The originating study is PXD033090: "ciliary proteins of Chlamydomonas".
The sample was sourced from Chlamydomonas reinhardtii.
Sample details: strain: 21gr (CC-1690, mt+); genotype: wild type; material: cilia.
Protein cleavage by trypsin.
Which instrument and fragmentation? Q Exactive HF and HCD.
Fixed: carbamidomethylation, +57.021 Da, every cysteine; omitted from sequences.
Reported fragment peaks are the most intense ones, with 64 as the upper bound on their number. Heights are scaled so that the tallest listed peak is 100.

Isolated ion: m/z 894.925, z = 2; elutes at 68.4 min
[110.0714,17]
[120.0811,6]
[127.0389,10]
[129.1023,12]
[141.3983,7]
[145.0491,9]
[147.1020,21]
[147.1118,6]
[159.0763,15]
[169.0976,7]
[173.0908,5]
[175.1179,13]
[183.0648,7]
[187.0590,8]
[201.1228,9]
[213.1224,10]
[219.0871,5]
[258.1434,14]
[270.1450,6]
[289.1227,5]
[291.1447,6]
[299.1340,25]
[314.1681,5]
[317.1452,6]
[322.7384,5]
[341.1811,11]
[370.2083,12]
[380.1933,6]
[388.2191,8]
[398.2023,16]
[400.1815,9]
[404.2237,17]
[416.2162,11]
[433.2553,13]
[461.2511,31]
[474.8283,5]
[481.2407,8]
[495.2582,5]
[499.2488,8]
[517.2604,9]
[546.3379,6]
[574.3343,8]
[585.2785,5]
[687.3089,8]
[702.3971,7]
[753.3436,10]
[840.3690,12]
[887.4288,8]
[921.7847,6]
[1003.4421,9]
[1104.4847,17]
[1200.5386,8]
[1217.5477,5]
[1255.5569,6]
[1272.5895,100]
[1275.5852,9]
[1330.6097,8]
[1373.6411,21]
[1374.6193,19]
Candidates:
1) SATGVTPATYSSFDTQR (99%)
Backbone bonds with an ion: 10 of 16 | Protein's organism: Chlamydomonas reinhardtii | Precursor neutral mass: 1787.835 Da | Specificity: one end was not made by the enzyme | Order not fixed by the main ion series: S1-A2, T3-G4, P7-A8, S12-D14, T15-Q16
Identified fragments: Imm-F 120.08; b2 159.08; PA internal 169.10; AT internal 173.09; y1 175.12; VT internal 201.12; TGV internal 258.14; TPA internal 270.15; b4-H2O 299.13; b4 317.15; a5 388.22; b5-H2O 398.20; y3 404.22; b5 416.22; b6-H2O 499.25; b6 517.26; y12^2 687.31; y6 753.34; y7 840.37; y8 1003.44; y9 1104.48; y11-NH3 1255.56; y11 1272.59; y12 1373.64